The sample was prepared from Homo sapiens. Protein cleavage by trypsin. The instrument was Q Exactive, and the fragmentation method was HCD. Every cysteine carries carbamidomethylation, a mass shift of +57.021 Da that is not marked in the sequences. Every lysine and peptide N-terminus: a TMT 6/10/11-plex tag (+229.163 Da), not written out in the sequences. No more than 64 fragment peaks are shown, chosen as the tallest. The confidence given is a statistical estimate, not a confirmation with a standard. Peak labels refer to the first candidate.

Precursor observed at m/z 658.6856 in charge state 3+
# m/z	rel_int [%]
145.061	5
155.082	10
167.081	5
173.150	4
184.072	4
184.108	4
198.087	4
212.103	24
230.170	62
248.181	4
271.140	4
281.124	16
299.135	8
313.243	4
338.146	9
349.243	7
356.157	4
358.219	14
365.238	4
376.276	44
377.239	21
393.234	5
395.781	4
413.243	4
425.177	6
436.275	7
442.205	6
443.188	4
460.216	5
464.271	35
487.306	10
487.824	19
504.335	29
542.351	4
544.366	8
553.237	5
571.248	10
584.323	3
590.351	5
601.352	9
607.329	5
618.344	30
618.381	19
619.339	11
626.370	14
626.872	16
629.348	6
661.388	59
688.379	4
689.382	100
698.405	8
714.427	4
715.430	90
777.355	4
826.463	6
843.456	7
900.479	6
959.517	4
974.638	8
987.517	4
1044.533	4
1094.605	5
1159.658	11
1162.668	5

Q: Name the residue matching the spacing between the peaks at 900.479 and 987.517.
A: The step is 87.038; serine (S) has residue mass 87.032 and matches it.

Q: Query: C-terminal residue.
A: Lysine, symbol K.

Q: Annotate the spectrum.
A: internal-GS = 145.061 | internal-PG = 155.082 | internal-PN-28 = 184.108 | internal-PN = 212.103 | intact tag = 230.170 | internal-PGGS = 299.135 | a1 = 349.243 | internal-PGGSG = 356.157 | y4^2 = 358.219 | y1 = 376.276 | b1 = 377.239 | a2 = 436.275 | internal-PGGSGS = 443.188 | b2 = 464.271 | y2-17 = 487.306 | y2 = 504.335 | a4 = 590.351 | y3-17 = 601.352 | b4 = 618.344 | y3 = 618.381 | a5 = 661.388 | b5 = 689.382 | y4-17 = 698.405 | y4 = 715.430 | y5-17 = 826.463 | b7 = 843.456 | b8 = 900.479 | a9 = 959.517 | b9 = 987.517 | b10 = 1044.533

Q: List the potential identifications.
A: FSPGAPGGSGSQPNQK - 0.99

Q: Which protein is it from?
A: Zyxin (ZYX, Q15942), residues 280 to 295.